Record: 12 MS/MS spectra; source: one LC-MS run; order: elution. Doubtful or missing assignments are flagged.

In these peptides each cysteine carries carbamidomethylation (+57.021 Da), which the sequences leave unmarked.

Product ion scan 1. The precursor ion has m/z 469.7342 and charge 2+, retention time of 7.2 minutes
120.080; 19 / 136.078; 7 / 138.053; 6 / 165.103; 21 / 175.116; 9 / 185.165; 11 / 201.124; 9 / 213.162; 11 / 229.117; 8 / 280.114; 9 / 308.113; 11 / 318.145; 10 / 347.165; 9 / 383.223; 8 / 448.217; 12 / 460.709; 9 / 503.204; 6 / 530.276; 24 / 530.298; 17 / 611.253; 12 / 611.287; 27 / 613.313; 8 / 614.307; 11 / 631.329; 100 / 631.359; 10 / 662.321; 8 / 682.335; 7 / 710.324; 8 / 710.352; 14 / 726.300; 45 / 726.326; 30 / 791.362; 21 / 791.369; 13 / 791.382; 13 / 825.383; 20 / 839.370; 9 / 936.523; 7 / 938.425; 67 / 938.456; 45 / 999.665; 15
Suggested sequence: VIDYTGDR
Match confidence: near certain, 99%
Peak assignments:
136.078 immonium Y
175.116 y1
185.165 a2
213.162 b2
347.165 y3
448.217 y4
611.287 y5
726.300 y6
938.456 prec

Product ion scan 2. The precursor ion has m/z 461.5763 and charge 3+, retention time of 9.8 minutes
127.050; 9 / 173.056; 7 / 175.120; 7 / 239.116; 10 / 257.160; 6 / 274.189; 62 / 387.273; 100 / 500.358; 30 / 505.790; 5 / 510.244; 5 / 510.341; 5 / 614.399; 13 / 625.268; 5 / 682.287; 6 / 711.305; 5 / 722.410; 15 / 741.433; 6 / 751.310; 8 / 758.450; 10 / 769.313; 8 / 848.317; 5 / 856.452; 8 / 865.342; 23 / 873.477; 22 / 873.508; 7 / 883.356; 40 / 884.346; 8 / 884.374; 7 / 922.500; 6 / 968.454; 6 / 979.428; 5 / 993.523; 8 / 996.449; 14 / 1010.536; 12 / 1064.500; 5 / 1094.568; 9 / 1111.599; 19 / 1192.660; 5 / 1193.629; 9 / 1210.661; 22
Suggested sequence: GDVTHDGSNLIVR
Match confidence: near certain, 99%
Peak assignments:
173.056 b2
175.120 y1
239.116 internal TH
257.160 y2-NH3
274.189 y2
387.273 y3
500.358 y4
614.399 y5
625.268 b6
682.287 b7
741.433 y7-NH3
751.310 b8-H2O
758.450 y7
769.313 b8
856.452 y8-NH3
865.342 b9-H2O
873.477 y8
883.356 b9
968.454 a10
979.428 b10-NH3
993.523 y9-NH3
996.449 b10
1010.536 y9
1094.568 y10-NH3
1111.599 y10
1192.660 y11-H2O
1193.629 y11-NH3
1210.661 y11

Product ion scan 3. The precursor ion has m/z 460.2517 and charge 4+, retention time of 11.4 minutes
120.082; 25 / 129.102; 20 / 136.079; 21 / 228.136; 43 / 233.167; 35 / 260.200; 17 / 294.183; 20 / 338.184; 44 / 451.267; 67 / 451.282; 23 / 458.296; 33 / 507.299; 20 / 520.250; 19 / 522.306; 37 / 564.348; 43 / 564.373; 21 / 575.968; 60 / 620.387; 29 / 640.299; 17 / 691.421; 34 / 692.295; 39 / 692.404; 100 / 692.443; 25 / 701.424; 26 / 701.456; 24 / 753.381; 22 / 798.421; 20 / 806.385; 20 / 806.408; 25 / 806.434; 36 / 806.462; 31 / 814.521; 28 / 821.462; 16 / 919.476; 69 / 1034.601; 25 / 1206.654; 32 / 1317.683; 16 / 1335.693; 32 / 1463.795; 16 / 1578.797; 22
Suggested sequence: LFDKEGNGYISRPTLK
Match confidence: very likely, 90%
Peak assignments:
120.082 immonium F
129.102 y1-H2O
233.167 a2
260.200 y2
458.296 y4
701.424 y6
814.521 y7
1034.601 y9
1317.683 y12-NH3
1578.797 b14

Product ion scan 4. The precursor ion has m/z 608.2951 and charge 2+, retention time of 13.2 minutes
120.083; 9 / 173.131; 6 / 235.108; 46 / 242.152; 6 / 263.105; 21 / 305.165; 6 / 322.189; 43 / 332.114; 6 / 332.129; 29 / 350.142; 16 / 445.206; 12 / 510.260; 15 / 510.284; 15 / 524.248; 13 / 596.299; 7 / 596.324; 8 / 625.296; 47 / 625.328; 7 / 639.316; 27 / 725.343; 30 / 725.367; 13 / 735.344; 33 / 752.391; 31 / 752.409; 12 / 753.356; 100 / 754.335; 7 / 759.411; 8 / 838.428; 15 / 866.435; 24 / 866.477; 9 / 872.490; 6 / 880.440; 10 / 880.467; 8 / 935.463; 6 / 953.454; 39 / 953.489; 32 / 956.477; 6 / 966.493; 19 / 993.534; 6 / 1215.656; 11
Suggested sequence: DFSIQTSDFR
Match confidence: near certain, 99%
Peak assignments:
120.083 immonium F
235.108 a2
242.152 internal IQ
263.105 b2
305.165 y2-NH3
322.189 y2
332.129 b3-H2O
445.206 b4-H2O
524.248 y4
625.296 y5
735.344 y6-H2O
753.356 y6
866.435 y7
935.463 y8-H2O

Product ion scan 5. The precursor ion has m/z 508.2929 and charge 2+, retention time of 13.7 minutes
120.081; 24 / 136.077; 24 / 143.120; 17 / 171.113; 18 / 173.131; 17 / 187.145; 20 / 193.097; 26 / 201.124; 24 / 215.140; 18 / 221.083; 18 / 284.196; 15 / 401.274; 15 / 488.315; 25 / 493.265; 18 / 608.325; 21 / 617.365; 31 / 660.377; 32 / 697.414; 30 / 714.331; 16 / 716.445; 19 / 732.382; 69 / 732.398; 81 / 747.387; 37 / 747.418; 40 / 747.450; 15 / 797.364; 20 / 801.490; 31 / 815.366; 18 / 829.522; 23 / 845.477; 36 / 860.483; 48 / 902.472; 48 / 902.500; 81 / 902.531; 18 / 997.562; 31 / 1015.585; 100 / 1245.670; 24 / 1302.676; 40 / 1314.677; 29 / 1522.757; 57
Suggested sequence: LGIDESLIR
Match confidence: near certain, 99%
Peak assignments:
143.120 a2
171.113 b2
284.196 b3
488.315 y4
617.365 y5
732.382 y6
845.477 y7
902.500 y8
1015.585 prec

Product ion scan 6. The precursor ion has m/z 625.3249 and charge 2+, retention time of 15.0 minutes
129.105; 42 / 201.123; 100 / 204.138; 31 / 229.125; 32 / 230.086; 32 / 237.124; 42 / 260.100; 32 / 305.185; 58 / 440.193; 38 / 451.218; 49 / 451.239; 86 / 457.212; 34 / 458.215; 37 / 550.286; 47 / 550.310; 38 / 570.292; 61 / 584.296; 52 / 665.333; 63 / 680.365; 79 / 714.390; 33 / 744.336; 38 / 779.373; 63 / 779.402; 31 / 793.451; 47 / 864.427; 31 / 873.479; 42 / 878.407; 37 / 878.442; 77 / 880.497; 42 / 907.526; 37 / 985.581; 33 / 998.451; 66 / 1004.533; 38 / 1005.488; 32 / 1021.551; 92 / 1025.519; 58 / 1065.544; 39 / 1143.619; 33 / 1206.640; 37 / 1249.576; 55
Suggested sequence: DLNNIDFITGK
Match confidence: very likely, 90%
Peak assignments:
129.105 y1-H2O
201.123 a2
204.138 y2
305.185 y3
457.212 b4
570.292 b5
680.365 y6
793.451 y7
1021.551 y9

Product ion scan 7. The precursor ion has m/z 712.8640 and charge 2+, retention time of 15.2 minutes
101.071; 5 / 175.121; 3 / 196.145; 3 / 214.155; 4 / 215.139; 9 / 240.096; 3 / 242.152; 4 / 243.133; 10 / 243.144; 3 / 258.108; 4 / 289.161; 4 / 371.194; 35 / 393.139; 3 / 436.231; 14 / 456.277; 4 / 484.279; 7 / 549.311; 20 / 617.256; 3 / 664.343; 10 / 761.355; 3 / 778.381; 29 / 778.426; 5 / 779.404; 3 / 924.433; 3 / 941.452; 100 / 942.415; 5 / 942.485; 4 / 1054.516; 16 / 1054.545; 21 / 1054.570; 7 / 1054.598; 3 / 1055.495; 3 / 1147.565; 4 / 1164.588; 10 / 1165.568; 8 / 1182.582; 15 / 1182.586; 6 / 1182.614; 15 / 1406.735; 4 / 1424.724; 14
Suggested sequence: LEQIYNDIFNR
Match confidence: near certain, 99%
Peak assignments:
101.071 immonium Q
175.121 y1
214.155 internal QI-CO
215.139 a2
240.096 internal EQ-H2O
242.152 internal QI
243.133 b2
258.108 internal EQ
289.161 y2
371.194 b3
393.139 internal YND
436.231 y3
484.279 b4
549.311 y4
664.343 y5
761.355 y6-NH3
778.381 y6
924.433 y7-NH3
941.452 y7
1054.545 y8
1164.588 y9-H2O
1165.568 y9-NH3
1182.586 y9
1424.724 prec

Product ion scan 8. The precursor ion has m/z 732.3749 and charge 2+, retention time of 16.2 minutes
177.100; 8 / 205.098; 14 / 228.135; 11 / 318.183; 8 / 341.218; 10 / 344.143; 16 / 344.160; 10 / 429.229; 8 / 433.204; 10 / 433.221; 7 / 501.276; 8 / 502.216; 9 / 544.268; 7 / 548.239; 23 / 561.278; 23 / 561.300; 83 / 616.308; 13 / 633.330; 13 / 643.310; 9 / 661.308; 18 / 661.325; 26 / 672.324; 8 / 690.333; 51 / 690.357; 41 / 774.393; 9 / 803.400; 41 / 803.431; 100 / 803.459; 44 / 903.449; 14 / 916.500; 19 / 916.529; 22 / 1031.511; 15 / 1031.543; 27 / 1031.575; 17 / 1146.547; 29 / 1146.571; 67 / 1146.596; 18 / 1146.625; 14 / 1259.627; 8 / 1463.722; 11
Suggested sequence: GFIDDIIEPSTTR
Match confidence: near certain, 99%
Peak assignments:
177.100 a2
205.098 b2
318.183 b3
433.204 b4
544.268 y5-NH3
548.239 b5
561.300 y5
633.330 a6
643.310 b6-H2O
661.325 b6
672.324 y6-H2O
690.333 y6
774.393 b7
803.431 y7
903.449 b8
916.500 y8
1031.543 y9
1146.571 y10
1259.627 y11

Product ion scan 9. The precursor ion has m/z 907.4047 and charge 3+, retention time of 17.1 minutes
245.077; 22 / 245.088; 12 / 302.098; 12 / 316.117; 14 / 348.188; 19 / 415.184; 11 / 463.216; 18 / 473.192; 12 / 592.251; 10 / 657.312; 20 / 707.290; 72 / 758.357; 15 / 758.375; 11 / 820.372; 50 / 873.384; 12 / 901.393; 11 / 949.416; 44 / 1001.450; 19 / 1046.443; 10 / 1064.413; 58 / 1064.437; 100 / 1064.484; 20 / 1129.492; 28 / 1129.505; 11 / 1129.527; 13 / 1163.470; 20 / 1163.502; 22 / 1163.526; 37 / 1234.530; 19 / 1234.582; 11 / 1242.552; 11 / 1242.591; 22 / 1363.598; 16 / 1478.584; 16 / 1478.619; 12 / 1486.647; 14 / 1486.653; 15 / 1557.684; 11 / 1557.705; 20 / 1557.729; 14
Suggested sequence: EIADDLTDQQLDEAVDEIDEDGSGK
Match confidence: near certain, 98%
Peak assignments:
245.077 internal DE
302.098 internal ADD
348.188 y4
415.184 internal IADD
463.216 y5
473.192 internal DEID
592.251 y6
657.312 b6
707.290 y7
758.357 b7
820.372 y8
873.384 b8
901.393 prec-H2O+++
949.416 y9
1001.450 b9
1046.443 y10-H2O
1064.437 y10
1129.505 b10
1163.502 y11
1234.530 y12
1242.591 b11
1363.598 y13
1478.619 y14
1486.653 b13
1557.684 b14

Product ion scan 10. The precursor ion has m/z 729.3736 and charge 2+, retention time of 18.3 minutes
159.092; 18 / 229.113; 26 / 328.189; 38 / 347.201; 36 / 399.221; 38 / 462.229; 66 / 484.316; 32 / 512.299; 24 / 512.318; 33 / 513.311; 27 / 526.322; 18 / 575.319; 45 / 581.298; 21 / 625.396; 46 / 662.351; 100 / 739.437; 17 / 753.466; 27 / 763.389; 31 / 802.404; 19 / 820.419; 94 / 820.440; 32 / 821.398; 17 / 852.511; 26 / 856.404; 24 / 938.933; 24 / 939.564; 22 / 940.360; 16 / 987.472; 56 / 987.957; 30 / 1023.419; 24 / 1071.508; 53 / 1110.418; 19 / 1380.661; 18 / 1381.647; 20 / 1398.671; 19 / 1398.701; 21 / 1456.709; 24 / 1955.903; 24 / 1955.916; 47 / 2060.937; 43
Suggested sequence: SLWSQFQTEFGK
Match confidence: very likely, 85%
Peak assignments:
159.092 immonium W
462.229 y4-H2O
581.298 y5
856.404 y7
1071.508 y9

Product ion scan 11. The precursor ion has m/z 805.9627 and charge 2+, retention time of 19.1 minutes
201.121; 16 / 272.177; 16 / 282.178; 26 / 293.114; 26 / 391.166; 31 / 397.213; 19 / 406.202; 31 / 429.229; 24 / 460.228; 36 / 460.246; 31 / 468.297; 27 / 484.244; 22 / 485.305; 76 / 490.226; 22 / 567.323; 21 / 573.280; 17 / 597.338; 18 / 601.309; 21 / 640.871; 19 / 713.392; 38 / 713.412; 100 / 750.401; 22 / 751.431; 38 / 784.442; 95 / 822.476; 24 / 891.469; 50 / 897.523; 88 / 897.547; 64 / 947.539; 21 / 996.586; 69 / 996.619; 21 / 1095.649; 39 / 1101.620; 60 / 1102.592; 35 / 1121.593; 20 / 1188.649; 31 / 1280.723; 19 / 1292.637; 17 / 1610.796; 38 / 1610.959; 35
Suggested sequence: LDLSSVVLAPMPGAIK
Match confidence: very likely, 90%
Peak assignments:
201.121 a2
282.178 internal LAP
429.229 b4
485.305 y5
713.392 y7
784.442 y8
897.523 y9
996.586 y10
1095.649 y11

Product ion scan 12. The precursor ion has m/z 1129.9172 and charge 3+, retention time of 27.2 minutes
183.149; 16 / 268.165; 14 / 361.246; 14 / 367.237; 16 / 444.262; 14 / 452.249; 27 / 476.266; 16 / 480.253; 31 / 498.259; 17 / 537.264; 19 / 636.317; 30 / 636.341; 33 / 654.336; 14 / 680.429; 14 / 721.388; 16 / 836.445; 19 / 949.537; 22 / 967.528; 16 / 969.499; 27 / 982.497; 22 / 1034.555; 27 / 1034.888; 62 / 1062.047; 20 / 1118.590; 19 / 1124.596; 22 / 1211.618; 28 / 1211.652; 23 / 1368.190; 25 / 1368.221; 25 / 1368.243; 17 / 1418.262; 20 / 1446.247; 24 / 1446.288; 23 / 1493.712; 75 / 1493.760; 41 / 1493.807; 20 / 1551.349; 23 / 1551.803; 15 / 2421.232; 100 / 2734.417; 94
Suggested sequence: EGTPIGVSLLGELGQPAFKPWEVFDMLDTLK
Match confidence: toss-up, 60%
Peak assignments:
268.165 internal PIG
361.246 y3
367.237 internal PIGV
444.262 internal PAFK
476.266 y4
480.253 b5-H2O
498.259 b5
537.264 b6-H2O
636.341 b7-H2O
654.336 b7
836.445 b9-H2O
949.537 b10-H2O
967.528 b10
982.497 y8
1493.712 y12
1493.807 y27-NH3++
2421.232 y21
2734.417 y24

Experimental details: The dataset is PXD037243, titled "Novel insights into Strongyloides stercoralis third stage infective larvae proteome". In terms of species, the sample is from Strongyloides stercoralis. 10,000 iL3 lysed in RapiGest/TEAB with sonication; reduced (TCEP), alkylated (iodoacetamide), trypsin-digested, C18 cleanup. Micro-LC (Halo C18) and nano-LC (PepMap C18) with TripleTOF 5600+ DDA; searched with ProteinPilot/Mascot against S. stercoralis UniProt. Sample conditions: material: infective third-stage larvae (iL3); time: 3 days agar plate culture; extract: RapiGest SF in TEAB lysate, tryptic digest. Proteolytic enzyme: trypsin. Which instrument? TripleTOF 5600.